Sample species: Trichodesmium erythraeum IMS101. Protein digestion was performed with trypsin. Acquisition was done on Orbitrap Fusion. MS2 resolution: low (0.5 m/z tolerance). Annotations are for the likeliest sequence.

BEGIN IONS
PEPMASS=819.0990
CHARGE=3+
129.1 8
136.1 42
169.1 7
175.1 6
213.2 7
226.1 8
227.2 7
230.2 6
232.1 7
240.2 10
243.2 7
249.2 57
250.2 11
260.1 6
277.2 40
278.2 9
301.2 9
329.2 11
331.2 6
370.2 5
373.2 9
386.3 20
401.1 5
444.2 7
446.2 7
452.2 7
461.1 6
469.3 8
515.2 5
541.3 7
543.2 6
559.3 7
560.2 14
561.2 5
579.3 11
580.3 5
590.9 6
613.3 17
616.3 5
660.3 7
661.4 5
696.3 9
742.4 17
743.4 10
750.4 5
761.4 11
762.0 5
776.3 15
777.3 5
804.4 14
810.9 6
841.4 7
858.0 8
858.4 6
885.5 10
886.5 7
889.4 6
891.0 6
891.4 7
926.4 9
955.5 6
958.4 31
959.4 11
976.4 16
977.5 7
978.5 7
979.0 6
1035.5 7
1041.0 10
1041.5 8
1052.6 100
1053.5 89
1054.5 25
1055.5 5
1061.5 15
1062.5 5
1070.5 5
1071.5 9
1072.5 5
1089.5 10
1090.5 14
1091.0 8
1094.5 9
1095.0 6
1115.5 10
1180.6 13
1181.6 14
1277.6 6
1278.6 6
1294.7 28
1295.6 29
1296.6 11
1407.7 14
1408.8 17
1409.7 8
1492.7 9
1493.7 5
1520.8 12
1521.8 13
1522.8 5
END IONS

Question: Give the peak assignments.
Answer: y1 (175.1); y5 (579.3); y6 (742.4); y7 (841.4); y8 (955.5); y9 (1052.6); y10 (1180.6); y10^2 (590.9); y11 (1294.7); y12 (1407.7); y13 (1520.8); y16^2 (926.4); y18^2 (1041.0); y19^2 (1090.5); b2 (277.2); y9-NH3 (1035.5); y11-NH3 (1277.6); b17-H2O^2 (958.4); a2 (249.2); imm Y (136.1); y5 iso1 (580.3); y6 iso1 (743.4); y11-NH3 iso1 (1278.6); y13 iso1 (1521.8)

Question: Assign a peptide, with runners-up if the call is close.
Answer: YLVNDAC[+57.0215]VLLNKPNVYGSIFR [0.99]

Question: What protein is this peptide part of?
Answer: UBA/THIF-type NAD/FAD binding fold (Tery_1108, Q116V2), residues 143 to 163.

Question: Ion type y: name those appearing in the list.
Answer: y1, y5, y6, y7, y8, y9, y10, y11, y12, y13, y16, y18 and y19.

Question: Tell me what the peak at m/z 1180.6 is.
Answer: The peak at m/z 1180.6 comes from y10, that is, the last 10 residues (KPNVYGSIFR), charge 1+.